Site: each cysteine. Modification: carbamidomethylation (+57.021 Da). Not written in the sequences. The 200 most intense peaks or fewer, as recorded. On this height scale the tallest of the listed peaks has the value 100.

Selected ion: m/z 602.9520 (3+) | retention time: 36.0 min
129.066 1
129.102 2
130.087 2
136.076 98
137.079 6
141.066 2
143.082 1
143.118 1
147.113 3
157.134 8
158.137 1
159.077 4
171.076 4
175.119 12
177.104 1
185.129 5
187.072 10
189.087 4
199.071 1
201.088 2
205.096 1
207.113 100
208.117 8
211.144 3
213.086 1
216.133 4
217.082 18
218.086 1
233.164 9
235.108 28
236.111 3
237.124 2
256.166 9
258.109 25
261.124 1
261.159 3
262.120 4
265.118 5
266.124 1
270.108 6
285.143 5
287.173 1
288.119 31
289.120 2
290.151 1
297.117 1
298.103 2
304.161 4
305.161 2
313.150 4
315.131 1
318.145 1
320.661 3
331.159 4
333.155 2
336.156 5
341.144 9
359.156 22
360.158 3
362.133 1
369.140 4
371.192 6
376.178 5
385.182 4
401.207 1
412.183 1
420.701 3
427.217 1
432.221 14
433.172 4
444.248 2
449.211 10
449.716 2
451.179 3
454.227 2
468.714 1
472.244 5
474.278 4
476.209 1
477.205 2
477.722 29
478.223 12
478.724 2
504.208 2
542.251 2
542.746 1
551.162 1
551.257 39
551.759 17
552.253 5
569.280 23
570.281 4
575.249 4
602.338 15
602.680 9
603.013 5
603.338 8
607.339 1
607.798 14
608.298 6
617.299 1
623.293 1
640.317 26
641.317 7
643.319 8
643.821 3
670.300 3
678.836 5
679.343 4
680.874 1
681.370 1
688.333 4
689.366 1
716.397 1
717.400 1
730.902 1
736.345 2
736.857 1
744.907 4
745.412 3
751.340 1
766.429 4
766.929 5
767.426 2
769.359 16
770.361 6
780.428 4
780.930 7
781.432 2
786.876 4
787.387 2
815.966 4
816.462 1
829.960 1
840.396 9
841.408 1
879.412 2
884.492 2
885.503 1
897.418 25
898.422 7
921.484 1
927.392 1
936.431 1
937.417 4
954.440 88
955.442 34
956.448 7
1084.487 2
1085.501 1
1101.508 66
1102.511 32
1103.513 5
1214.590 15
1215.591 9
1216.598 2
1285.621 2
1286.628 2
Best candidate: AYTDAALFGGAEAHQER
Certainty: almost certain, 99%
Alternative assignments: none in contention
Monoisotopic mass: 1805.8333 Da
Error: +0.5 ppm
Matched intensity: 86%
Bonds covered: 15 of 16
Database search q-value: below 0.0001
Protein match: Acyl-CoA dehydrogenase (FRAAL0379, Q0RTP3)
Position in protein: 398-414
Neutral mass: 1805.834 Da
Order not fixed by the main ion series: A1-Y2
What each peak is:
207.113: a2
136.076: Imm-Y
954.440: y9
1101.508: y10
551.257: y10 2+
955.442: y9 isotope
1102.511: y10 isotope
288.119: int. TDA
477.722: y9 2+
235.108: b2
640.317: y5
258.109: int. QE
897.418: y8
569.280: y4
359.156: int. TDAA
217.082: int. TD
551.759: y10 2+ isotope
769.359: y6
1214.590: y11
607.798: y11 2+
432.221: y3
478.223: y9 2+ isotope
175.119: y1
449.211: y8 2+
187.072: int. DA
840.396: y7
256.166: int. AAL
233.164: int. LF-CO
1215.591: y11 isotope
208.117: a2 isotope
643.319: y12 2+
157.134: int. AL-CO
641.317: y5 isotope
956.448: y9 2nd isotope
898.422: y8 isotope
608.298: y11 2+ isotope
770.361: y6 isotope
137.079: Imm-Y isotope
371.192: int. DAAL
270.108: int. TDA-H2O
336.156: b3
678.836: y13 2+
1103.513: y10 2nd isotope
185.129: int. AL
552.253: y4-NH3
265.118: int. YT
285.143: y4 2+
376.178: y6-H2O 2+
937.417: y9-NH3
304.161: y2
570.281: y4 isotope
786.876: y15 2+
262.120: int. FGG
189.087: int. TD-CO
688.333: b7-H2O
575.249: b6-H2O
159.077: int. DA-CO
385.182: y6 2+
433.172: b4-H2O
679.343: y13 2+ isotope
643.821: y12 2+ isotope
236.111: b2 isotope
320.661: y5 2+
420.701: y7 2+
261.159: int. LF
360.158: int. TDAA isotope
451.179: b4
289.120: int. TDA isotope
504.208: b5-H2O
1285.621: y12
449.716: y8 2+ isotope
1084.487: y10-NH3
237.124: int. YT-CO
542.251: y10-H2O 2+
736.345: y14 2+
1216.598: y11 2nd isotope
478.724: y9 2+ 2nd isotope
1286.628: y12 isotope
879.412: y8-H2O
333.155: int. FGGA
201.088: int. AE
315.131: int. GGAE
143.082: int. AA
936.431: y9-H2O
623.293: y5-NH3
218.086: int. TD isotope
542.746: y10-NH3 2+
468.714: y9-H2O 2+
158.137: int. AL-CO isotope
205.096: int. FG
199.071: int. TD-H2O
129.066: int. GA
412.183: y7-NH3 2+
318.145: b3-H2O
751.340: y6-H2O
177.104: int. FG-CO
266.124: int. HQ

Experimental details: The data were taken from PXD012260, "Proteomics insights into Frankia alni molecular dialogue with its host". Origin (species): Frankia alni ACN14a. Sample details: strain: ACN14a. Protease used: trypsin. Tandem mass spectra were obtained on Q Exactive.